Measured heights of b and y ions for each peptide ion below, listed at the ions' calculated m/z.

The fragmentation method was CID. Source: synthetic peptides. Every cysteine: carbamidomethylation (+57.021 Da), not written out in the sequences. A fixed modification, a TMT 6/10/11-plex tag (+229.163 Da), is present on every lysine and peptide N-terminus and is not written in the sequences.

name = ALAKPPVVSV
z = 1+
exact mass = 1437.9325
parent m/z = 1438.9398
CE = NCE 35
m/z & INTENSITY % & label \\
414.291 & 1 & b2+ \\
485.328 & 3 & b3+ \\
597.361 & 11 & y6+ \\
842.586 & 100 & b4+ \\
939.639 & 4 & b5+ \\
954.619 & 7 & y7+ \\
1025.656 & 3 & y8+ \\
1135.760 & 16 & b7+ \\
1138.740 & 5 & y9+ \\
1234.829 & 26 & b8+ \\
1321.861 & 8 & b9+ \\

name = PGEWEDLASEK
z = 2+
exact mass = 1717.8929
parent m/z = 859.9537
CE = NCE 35
m/z & INTENSITY % & label \\
376.276 & 18 & y1+ \\
384.244 & 4 & b2+ \\
505.318 & 7 & y2+ \\
513.287 & 31 & b3+ \\
592.350 & 22 & y3+ \\
663.387 & 19 & y4+ \\
699.366 & 10 & b4+ \\
776.472 & 86 & y5+ \\
828.409 & 24 & b5+ \\
891.498 & 23 & y6+ \\
943.436 & 100 & b6+ \\
1020.541 & 15 & y7+ \\
1056.520 & 18 & b7+ \\
1127.557 & 21 & b8+ \\
1206.620 & 36 & y8+ \\
1214.589 & 8 & b9+ \\
1335.663 & 4 & y9+ \\
1343.632 & 16 & b10+ \\
1392.684 & 5 & y10+ \\

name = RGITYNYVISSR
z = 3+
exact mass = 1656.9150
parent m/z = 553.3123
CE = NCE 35
m/z & INTENSITY % & label \\
175.119 & 7 & y1+ \\
222.150 & 2 & b2++ \\
262.151 & 2 & y2+ \\
278.692 & 1 & b3++ \\
329.216 & 3 & b4++ \\
349.183 & 14 & y3+ \\
386.271 & 1 & b1+ \\
410.748 & 7 & b5++ \\
419.725 & 4 & y7++ \\
443.293 & 1 & b2+ \\
462.267 & 100 & y4+ \\
467.769 & 66 & b6++ \\
501.256 & 4 & y8++ \\
561.336 & 29 & y5+ \\
598.835 & 49 & b8++ \\
655.377 & 17 & b9++ \\
657.424 & 4 & b4+ \\
698.893 & 12 & b10++ \\
724.399 & 23 & y6+ \\
742.409 & 13 & b11++ \\
820.488 & 6 & b5+ \\
838.442 & 9 & y7+ \\
934.531 & 13 & b6+ \\
1001.505 & 3 & y8+ \\
1097.594 & 6 & b7+ \\
1196.662 & 3 & b8+ \\

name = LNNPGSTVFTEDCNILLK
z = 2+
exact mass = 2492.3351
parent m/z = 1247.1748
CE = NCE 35
m/z & INTENSITY % & label \\
376.276 & 35 & y1+ \\
457.297 & 27 & b2+ \\
489.360 & 41 & y2+ \\
571.340 & 84 & b3+ \\
602.444 & 47 & y3+ \\
668.393 & 6 & b4+ \\
715.528 & 13 & y4+ \\
725.414 & 22 & b5+ \\
790.931 & 2 & y11++ \\
812.446 & 23 & b6+ \\
829.571 & 15 & y5+ \\
841.455 & 3 & y12++ \\
884.971 & 1 & y13++ \\
913.494 & 42 & b7+ \\
962.008 & 7 & y15++ \\
989.602 & 100 & y6+ \\
1012.562 & 68 & b8+ \\
1104.628 & 36 & y7+ \\
1159.631 & 45 & b9+ \\
1260.679 & 10 & b10+ \\
1334.719 & 34 & y9+ \\
1389.721 & 21 & b11+ \\
1481.787 & 73 & y10+ \\
1504.748 & 94 & b12+ \\
1580.856 & 24 & y11+ \\
1664.779 & 12 & b13+ \\
1681.903 & 21 & y12+ \\
1768.935 & 16 & y13+ \\
1778.822 & 14 & b14+ \\
1825.957 & 14 & y14+ \\
1891.906 & 23 & b15+ \\
1923.010 & 71 & y15+ \\

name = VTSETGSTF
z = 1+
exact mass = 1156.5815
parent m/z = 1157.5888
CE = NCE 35
m/z & INTENSITY % & label \\
329.239 & 7 & b1+ \\
430.286 & 17 & b2+ \\
512.235 & 2 & y5+ \\
517.318 & 18 & b3+ \\
646.361 & 84 & b4+ \\
747.409 & 56 & b5+ \\
804.430 & 55 & b6+ \\
829.357 & 5 & y8+ \\
891.462 & 100 & b7+ \\
992.510 & 75 & b8+ \\

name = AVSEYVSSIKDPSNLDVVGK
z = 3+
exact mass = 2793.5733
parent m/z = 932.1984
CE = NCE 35
m/z & INTENSITY % & label \\
301.207 & 2 & b1+ \\
376.276 & 3 & y1+ \\
400.276 & 3 & b2+ \\
433.297 & 5 & y2+ \\
532.366 & 4 & y3+ \\
616.350 & 4 & b4+ \\
631.434 & 12 & y4+ \\
746.461 & 4 & y5+ \\
761.948 & 6 & b10++ \\
779.414 & 4 & b5+ \\
815.482 & 5 & y11++ \\
819.461 & 100 & b11++ \\
859.545 & 2 & y6+ \\
867.988 & 2 & b12++ \\
872.024 & 2 & y12++ \\
878.482 & 7 & b6+ \\
911.504 & 4 & b13++ \\
915.540 & 3 & y13++ \\
959.057 & 6 & y14++ \\
965.514 & 2 & b7+ \\
968.525 & 3 & b14++ \\
973.588 & 2 & y7+ \\
1008.591 & 2 & y15++ \\
1025.067 & 4 & b15++ \\
1060.620 & 1 & y8+ \\
1082.581 & 21 & b16++ \\
1090.122 & 3 & y16++ \\
1132.115 & 5 & b17++ \\
1154.644 & 2 & y17++ \\
1157.673 & 40 & y9+ \\
1181.649 & 4 & b18++ \\
1198.160 & 7 & y18++ \\
1210.160 & 2 & b19++ \\
1247.694 & 3 & y19++ \\
1272.700 & 4 & y10+ \\
1637.915 & 2 & b11+ \\

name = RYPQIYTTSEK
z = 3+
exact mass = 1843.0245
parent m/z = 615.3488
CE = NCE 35
m/z & INTENSITY % & label \\
193.639 & 4 & b1++ \\
275.171 & 3 & b2++ \\
296.679 & 3 & y3++ \\
323.697 & 9 & b3++ \\
347.203 & 2 & y4++ \\
376.276 & 56 & y1+ \\
386.271 & 11 & b1+ \\
387.727 & 56 & b4++ \\
397.727 & 2 & y5++ \\
444.269 & 33 & b5++ \\
479.258 & 1 & y6++ \\
505.318 & 44 & y2+ \\
525.800 & 100 & b6++ \\
535.800 & 3 & y7++ \\
549.335 & 8 & b2+ \\
576.324 & 41 & b7++ \\
592.350 & 96 & y3+ \\
599.829 & 4 & y8++ \\
626.848 & 17 & b8++ \\
646.387 & 4 & b3+ \\
648.356 & 5 & y9++ \\
670.364 & 23 & b9++ \\
693.398 & 93 & y4+ \\
729.888 & 3 & y10++ \\
734.885 & 43 & b10++ \\
774.446 & 18 & b4+ \\
794.446 & 78 & y5+ \\
887.530 & 23 & b5+ \\
957.509 & 35 & y6+ \\
1050.593 & 14 & b6+ \\
1070.593 & 7 & y7+ \\
1151.641 & 4 & b7+ \\
1252.689 & 2 & b8+ \\
1295.704 & 4 & y9+ \\
1468.763 & 1 & b10+ \\